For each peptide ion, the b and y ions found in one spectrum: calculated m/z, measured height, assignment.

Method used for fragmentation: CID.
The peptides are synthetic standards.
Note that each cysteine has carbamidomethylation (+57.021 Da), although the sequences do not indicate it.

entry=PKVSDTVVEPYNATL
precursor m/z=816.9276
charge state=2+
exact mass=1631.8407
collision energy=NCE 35
325.223 = 20 = b3
412.255 = 10 = b4
418.230 = 30 = y4
527.282 = 60 = b5
581.293 = 20 = y5
608.316 = 10 = b11++
628.330 = 120 = b6
665.338 = 60 = b12++
678.346 = 790 = y6
700.856 = 110 = b13++
727.398 = 270 = b7
751.380 = 370 = b14++
768.401 = 50 = y14++
807.388 = 260 = y7
826.467 = 380 = b8
906.457 = 100 = y8
955.509 = 1000 = b9
1005.525 = 40 = y9
1052.562 = 20 = b10
1106.573 = 30 = y10
1215.626 = 90 = b11
1308.632 = 10 = y12
1329.668 = 40 = b12
1400.706 = 50 = b13
1407.700 = 10 = y13

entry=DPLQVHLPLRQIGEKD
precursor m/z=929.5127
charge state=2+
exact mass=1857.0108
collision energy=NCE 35
553.298 = 77 = b5
689.346 = 77 = y6
690.357 = 154 = b6
766.931 = 77 = y13++
798.946 = 77 = b14++
803.441 = 385 = b7
823.473 = 154 = y14++
862.994 = 1000 = b15++
1055.584 = 1000 = y9
1168.668 = 308 = y10
1169.679 = 231 = b10
1305.727 = 308 = y11
1404.796 = 77 = y12
1410.822 = 77 = b12

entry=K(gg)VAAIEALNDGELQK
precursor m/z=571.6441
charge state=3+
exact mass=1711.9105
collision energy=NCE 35
275.171 = 80 = y2
299.190 = 20 = b5++
342.214 = 50 = b2
363.711 = 100 = b6++
388.255 = 230 = y3
399.229 = 630 = b7++
402.198 = 150 = y7++
413.251 = 50 = b3
455.771 = 1000 = b8++
458.740 = 260 = y8++
484.288 = 110 = b4
494.259 = 180 = y9++
512.793 = 410 = b9++
517.298 = 80 = y4
558.780 = 70 = y10++
597.372 = 220 = b5
598.817 = 110 = b11++
615.322 = 70 = y11++
650.841 = 20 = y12++
663.338 = 300 = b12++
686.359 = 20 = y13++
689.346 = 430 = y6
719.880 = 270 = b13++
726.414 = 330 = b6
735.894 = 40 = y14++
783.910 = 710 = b14++
797.452 = 800 = b7
803.389 = 970 = y7
910.536 = 140 = b8
916.473 = 100 = y8
987.511 = 40 = y9

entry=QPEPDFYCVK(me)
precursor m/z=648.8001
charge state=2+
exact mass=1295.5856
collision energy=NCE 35
260.197 = 60 = y2
355.161 = 40 = b3
420.228 = 580 = y3
423.197 = 20 = y6++
471.723 = 1000 = y7++
536.244 = 130 = y8++
567.241 = 10 = b5
583.291 = 870 = y4
584.771 = 170 = y9++
730.359 = 250 = y5
845.386 = 50 = y6
877.373 = 10 = b7
942.439 = 680 = y7
1071.482 = 70 = y8